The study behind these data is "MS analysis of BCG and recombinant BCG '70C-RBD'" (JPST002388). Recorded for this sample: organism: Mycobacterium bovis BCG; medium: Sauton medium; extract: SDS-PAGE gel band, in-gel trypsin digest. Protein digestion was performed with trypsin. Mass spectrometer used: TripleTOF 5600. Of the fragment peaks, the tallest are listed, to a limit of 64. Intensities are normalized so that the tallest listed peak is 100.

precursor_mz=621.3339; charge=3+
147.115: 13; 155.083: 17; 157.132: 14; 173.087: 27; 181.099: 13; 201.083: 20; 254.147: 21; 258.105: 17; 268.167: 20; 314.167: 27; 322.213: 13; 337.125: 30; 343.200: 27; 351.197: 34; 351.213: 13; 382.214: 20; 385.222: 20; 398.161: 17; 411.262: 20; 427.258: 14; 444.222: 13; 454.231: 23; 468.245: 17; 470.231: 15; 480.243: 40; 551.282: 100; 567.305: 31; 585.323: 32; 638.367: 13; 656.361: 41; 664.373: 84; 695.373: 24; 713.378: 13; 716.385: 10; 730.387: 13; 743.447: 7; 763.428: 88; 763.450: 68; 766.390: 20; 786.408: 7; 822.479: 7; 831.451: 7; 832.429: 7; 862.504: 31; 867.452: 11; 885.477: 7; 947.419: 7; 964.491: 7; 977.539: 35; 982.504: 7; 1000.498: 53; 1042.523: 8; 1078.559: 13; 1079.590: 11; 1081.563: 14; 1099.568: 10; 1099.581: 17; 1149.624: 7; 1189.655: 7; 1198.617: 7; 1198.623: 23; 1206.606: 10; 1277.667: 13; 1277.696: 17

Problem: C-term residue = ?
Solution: K = lysine.

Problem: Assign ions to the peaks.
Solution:
mz,ion
147.115,y1+ +K
351.197,y3+ +GF
480.243,y4+ +E
551.282,y5+ +A
664.373,y6+ +L
763.428,y7+ +V
382.214,y7++
862.504,y8+ +V
977.539,y9+ +D
1078.559,y10+ +T
1149.624,y11+ +A
1277.667,y13+ +AG
831.451,y17++
201.083,b2+ +AE
314.167,b3+ +L
585.323,b6+ +ATV
656.361,b7+ +A
713.378,b8+ +G
885.477,b10+ +AT
1000.498,b11+ +D
1099.568,b12+ +V
1198.623,b13+ +V
730.387,y15-H2O++
766.390,y16-NH3++
468.245,b5-H2O+
567.305,b6-H2O+
695.373,b8-H2O+
867.452,b10-H2O+
1081.563,b12-H2O+

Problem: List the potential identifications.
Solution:
1. AELATVAGATDVVLAEGFK 99%

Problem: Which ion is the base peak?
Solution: The ion y5+ accounts for m/z 551.282: the last 5 residues (AEGFK), charge 1+.

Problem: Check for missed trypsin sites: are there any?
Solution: There are none.

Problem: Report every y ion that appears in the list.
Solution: y1, y3, y4, y5, y6, y7, y8, y9, y10, y11, y13 and y17.